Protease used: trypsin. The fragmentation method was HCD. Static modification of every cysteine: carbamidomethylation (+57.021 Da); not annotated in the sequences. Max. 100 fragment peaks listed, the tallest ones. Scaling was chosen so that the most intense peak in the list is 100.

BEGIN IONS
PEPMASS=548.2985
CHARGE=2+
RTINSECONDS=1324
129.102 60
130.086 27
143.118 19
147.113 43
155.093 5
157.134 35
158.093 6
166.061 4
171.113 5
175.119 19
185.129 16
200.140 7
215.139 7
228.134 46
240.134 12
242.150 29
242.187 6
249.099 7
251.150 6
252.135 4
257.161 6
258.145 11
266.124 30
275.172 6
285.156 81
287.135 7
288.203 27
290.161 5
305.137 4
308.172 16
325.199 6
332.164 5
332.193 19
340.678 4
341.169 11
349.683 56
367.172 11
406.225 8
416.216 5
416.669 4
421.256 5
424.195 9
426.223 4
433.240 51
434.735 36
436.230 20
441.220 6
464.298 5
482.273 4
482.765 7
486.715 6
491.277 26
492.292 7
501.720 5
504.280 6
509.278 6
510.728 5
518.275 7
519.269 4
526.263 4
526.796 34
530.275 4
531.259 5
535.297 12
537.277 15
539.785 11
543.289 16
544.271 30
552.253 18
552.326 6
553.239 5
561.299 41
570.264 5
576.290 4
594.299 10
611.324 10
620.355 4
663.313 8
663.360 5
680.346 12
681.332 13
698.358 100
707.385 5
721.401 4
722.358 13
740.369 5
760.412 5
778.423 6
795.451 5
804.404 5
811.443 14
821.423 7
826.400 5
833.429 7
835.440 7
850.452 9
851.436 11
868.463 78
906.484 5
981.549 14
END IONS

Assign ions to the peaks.
y1-H2O at 129.102, y1-NH3 at 130.086, int LG-CO at 143.118, y1 at 147.113, int LG at 171.113, a2 at 200.140, b2 at 228.134, int IH at 251.150, a3 at 257.161, y2-NH3 at 258.145, int HQ at 266.124, y2 at 275.172, b3 at 285.156, int QTG at 287.135, int GIH at 308.172, y3 at 332.193, y6-H2O++ at 340.678, y6-NH3++ at 341.169, y6++ at 349.683, int HQT at 367.172, y7++ at 406.225, y4-NH3 at 416.216, int LGIH at 421.256, int HQTG at 424.195, y8-NH3++ at 426.223, y4 at 433.240, y8++ at 434.735, int GIHQ at 436.230, y9-H2O++ at 482.273, y9-NH3++ at 482.765, y9++ at 491.277, b5 at 535.297, precursor-NH3++ at 539.785, y5-H2O at 543.289, y5-NH3 at 544.271, y5 at 561.299, b6 at 663.360, y6-H2O at 680.346, y6-NH3 at 681.332, y6 at 698.358, b8-NH3 at 804.404, y7 at 811.443, b8 at 821.423, y8-H2O at 850.452, y8-NH3 at 851.436, y8 at 868.463, y9 at 981.549

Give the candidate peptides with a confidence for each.
#1 [+43.0058]-ALGIHQTGQK - 99%